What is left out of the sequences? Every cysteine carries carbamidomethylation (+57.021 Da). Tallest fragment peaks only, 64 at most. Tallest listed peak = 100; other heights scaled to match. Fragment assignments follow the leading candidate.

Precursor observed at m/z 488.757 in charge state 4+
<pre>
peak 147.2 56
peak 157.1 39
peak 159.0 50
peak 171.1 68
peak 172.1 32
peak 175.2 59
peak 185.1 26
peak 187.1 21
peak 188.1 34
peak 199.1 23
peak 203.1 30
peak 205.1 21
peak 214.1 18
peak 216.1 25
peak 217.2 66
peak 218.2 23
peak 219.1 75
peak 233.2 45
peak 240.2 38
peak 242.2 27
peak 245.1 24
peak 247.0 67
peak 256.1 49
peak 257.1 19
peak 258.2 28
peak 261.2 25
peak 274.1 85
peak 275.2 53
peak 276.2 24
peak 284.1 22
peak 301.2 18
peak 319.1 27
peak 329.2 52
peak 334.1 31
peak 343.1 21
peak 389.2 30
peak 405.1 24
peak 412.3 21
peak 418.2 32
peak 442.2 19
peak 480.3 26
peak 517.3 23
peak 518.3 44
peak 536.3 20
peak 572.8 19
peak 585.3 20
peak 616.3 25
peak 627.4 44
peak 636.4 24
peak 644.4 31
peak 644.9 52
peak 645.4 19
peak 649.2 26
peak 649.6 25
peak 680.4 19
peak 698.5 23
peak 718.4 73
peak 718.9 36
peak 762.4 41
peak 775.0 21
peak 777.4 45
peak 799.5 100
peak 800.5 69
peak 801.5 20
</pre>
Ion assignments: 799.5 is y7+, 274.1 is b3+, 147.2 is y1+, 275.2 is y2+, 159.0 is b2+, 256.1 is b3-H2O+, 518.3 is b5+, 718.9 is b14++, 644.4 is y12++, 258.2 is y2-NH3+, 616.3 is y11++, 405.1 is b4+, 572.8 is y10++
Top hit: ASDMLFGSSEKPSVQLKK
Confidence: confident, 99%
PTMs: none | Theoretical neutral mass: 1951.0085 Da | Intensity explained: 26% | Cleavages seen: 11 of 17 | From protein: Uncharacterized protein (AB1Y20_018840, A0AB34JQK4) | Protein's organism: Prymnesium parvum | Order not shown by the fragments: A1-S2, S9-K11, P12-V14, Q15-L16

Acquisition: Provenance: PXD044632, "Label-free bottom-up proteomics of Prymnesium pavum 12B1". Taxonomy: Prymnesium parvum. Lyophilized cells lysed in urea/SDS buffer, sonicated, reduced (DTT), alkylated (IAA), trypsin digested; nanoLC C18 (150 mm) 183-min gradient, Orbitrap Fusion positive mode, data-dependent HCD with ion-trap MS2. Sample details: strain: 12B1; material: lyophilized cell pellet; extract: tryptic peptides (urea/SDS lysate). Enzyme: trypsin. The mass spectrometer used was Orbitrap Fusion, with HCD as the fragmentation method. The fragment scans are low resolution (about ±0.5 m/z).